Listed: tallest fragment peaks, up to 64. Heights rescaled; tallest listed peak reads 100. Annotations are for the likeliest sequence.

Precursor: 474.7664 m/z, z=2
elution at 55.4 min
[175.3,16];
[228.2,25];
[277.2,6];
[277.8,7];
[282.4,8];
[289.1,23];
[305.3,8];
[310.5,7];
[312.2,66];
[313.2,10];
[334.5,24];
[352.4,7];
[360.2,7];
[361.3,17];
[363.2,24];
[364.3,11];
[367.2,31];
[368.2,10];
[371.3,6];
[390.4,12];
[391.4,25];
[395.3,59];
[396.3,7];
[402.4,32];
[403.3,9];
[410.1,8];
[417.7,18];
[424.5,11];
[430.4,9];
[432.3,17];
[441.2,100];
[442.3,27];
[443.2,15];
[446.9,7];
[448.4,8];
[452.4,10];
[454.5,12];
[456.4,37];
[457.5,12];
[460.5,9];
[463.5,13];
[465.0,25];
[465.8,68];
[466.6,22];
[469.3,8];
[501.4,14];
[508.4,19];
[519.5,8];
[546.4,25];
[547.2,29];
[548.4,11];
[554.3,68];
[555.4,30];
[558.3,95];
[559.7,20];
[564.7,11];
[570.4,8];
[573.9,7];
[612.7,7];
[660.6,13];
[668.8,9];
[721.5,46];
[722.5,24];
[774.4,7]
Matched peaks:
y1: 175.3
y2: 289.1
y3: 402.4
y4: 501.4
y5: 558.3
y6: 721.5
y6²⁺: 361.3
b3: 228.2
b4: 391.4
b5: 448.4
b6: 547.2
b7: 660.6
b8: 774.4
precursor-H2O²⁺: 465.8
y3 13C: 403.3
b6 13C: 548.4
y6 13C: 722.5
Shortlist:
#1 GGIYGVLNR: 99%
Monoisotopic mass: 947.5189 Da; Precursor mass error: -0.7 ppm; Cleavages seen: 6 of 8; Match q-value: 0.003; Source protein: Elongation factor 2 (EEF2, P13639); Protein's organism: Homo sapiens; Measured neutral mass: 947.518 Da; Residues the ladder does not order: G1-I3

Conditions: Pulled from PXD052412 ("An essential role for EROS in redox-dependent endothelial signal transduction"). Source species: Homo sapiens. Recorded for this sample: strain: HUVEC; material: cells. Digestion of the proteins employed trypsin. Peptides were fragmented with CID and the spectra were recorded on LTQ Orbitrap Elite. Fragment m/z values are accurate only to about 0.5.